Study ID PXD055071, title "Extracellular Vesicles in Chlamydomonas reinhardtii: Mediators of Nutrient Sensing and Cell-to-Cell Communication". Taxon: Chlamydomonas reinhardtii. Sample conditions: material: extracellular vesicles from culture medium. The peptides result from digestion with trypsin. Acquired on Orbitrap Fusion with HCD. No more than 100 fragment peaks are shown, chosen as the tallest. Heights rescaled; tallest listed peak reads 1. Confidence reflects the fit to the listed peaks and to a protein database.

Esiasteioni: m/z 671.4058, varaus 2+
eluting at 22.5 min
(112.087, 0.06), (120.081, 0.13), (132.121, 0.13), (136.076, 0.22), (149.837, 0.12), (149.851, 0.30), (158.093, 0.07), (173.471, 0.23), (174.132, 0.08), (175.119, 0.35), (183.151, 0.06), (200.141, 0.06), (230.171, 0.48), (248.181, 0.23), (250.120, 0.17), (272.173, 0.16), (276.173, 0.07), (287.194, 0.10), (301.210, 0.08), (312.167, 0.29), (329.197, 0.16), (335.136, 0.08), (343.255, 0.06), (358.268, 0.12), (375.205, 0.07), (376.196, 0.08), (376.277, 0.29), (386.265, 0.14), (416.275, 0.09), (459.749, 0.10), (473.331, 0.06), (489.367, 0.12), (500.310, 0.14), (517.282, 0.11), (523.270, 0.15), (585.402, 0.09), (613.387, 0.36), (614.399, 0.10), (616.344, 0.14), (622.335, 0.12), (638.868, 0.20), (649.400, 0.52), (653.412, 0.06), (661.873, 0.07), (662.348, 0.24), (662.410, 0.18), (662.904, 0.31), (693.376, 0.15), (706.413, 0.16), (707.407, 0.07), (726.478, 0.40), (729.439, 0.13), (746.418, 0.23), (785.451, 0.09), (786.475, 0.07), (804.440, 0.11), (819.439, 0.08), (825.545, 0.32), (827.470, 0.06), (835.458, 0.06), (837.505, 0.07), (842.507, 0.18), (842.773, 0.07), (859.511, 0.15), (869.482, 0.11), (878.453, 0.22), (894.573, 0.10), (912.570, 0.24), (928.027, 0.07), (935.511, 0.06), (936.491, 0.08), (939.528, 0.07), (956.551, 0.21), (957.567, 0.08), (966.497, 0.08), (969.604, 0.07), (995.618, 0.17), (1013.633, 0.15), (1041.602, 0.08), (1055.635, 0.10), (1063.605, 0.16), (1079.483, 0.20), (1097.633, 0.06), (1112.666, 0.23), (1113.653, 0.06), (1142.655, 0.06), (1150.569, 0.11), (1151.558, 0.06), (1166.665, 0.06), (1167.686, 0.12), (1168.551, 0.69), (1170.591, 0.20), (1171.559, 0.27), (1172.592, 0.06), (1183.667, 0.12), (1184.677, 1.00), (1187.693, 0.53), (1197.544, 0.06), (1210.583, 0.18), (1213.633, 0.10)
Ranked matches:
1) [TMT6plex]-GVNLLVSTPGR, high
Modified residues: a TMT 6/10/11-plex tag on the N-terminus; Formula: C56[13C]4H105N16[15N]O17; Theoretical neutral mass: 1340.7979 Da; Intensity explained: 32%; Source protein: ATP-dependent RNA helicase (CHLRE_07g314900v5, A0A2K3DIM4); Residues: 356-366; Protein's organism: Chlamydomonas reinhardtii; Residues whose order the peaks leave open: P9-G10
Peak annotations:
m/z 112.087: immonium R-NH3
m/z 158.093: y1-NH3+
m/z 175.119: y1+
m/z 230.171: tag ion
m/z 287.194: b1+
m/z 312.167: y3-NH3+
m/z 329.197: y3+
m/z 358.268: a2+
m/z 386.265: b2+
m/z 500.310: b3+
m/z 517.282: y5+
m/z 613.387: b4+
m/z 616.344: y6+
m/z 662.410: parent-H2O++
m/z 662.904: parent-NH3++
m/z 726.478: b5+
m/z 729.439: y7+
m/z 825.545: b6+
m/z 842.507: y8+
m/z 894.573: b7-H2O+
m/z 912.570: b7+
m/z 939.528: y9-NH3+
m/z 956.551: y9+
m/z 995.618: b8-H2O+
m/z 1013.633: b8+
m/z 1055.635: y10+
m/z 1167.686: b10+